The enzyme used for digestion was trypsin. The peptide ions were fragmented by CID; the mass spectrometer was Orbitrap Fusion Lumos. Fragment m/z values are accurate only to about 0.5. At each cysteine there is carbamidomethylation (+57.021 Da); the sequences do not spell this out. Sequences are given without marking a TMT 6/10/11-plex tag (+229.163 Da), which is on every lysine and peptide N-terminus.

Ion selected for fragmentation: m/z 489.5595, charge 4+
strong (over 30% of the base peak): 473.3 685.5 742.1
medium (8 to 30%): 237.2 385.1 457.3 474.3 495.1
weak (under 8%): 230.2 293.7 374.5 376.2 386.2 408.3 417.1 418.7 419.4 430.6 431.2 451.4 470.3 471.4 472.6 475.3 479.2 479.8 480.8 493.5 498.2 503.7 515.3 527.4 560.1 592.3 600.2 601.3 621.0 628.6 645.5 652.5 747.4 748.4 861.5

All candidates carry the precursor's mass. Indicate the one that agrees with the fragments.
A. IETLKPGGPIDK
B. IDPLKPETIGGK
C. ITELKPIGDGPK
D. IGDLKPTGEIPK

The answer is D, IGDLKPTGEIPK.

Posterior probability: 0.99
Ions assigned:
mz,ion
237.2,y2(2+)
376.2,y1
473.3,y2
474.3,y2 isotope
493.5,b5(2+)
515.3,b3
685.5,b9(2+)
742.1,b10(2+)